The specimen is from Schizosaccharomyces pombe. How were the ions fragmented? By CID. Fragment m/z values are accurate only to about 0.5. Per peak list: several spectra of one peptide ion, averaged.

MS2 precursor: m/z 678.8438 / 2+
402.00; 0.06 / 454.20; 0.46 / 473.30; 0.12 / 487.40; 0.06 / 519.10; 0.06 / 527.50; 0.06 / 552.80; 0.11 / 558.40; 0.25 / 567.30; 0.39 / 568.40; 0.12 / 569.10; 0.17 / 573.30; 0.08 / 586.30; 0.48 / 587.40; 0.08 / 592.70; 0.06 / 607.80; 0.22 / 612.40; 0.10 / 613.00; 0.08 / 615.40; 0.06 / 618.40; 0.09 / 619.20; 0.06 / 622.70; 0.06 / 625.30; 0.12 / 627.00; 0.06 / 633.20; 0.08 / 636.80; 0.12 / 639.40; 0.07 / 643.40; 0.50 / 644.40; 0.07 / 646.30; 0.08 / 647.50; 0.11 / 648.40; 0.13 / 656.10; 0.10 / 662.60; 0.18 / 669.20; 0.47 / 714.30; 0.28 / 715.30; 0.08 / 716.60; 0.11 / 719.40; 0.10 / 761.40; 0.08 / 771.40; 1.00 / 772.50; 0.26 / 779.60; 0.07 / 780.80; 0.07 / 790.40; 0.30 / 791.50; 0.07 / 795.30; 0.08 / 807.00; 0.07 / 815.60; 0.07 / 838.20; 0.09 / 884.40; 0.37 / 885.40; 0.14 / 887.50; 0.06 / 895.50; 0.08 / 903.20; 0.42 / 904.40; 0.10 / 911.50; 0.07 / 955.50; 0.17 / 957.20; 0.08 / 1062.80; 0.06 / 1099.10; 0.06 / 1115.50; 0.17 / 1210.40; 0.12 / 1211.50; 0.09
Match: AAVC[Carbamidomethyl]ALGFIC[Carbamidomethyl]FK, 99%
Modifications: carbamidomethylation on C4 and carbamidomethylation on C10
Share of listed intensity explained: 53%
Bond coverage: 8 of 11
From protein: 26S proteasome regulatory subunit rpn2 (rpn2, O74762)
Position in protein: 600-611
Species: Schizosaccharomyces pombe
Fragment assignments: 771.40 is y6, 643.40 is b7 or y11++, 586.30 is b6, 454.20 is y3, 567.30 is y4, 884.40 is y7, 790.40 is b8, 714.30 is y5, 772.50 is y6 iso1, 607.80 is y10++, 955.50 is y8, 1115.50 is y9, 885.40 is y7 iso1, 473.30 is b5, 625.30 is b7-H2O, 568.40 is y4 iso1, 587.40 is b6 iso1, 715.30 is y5 iso1, 791.50 is b8 iso1, 615.40 is a7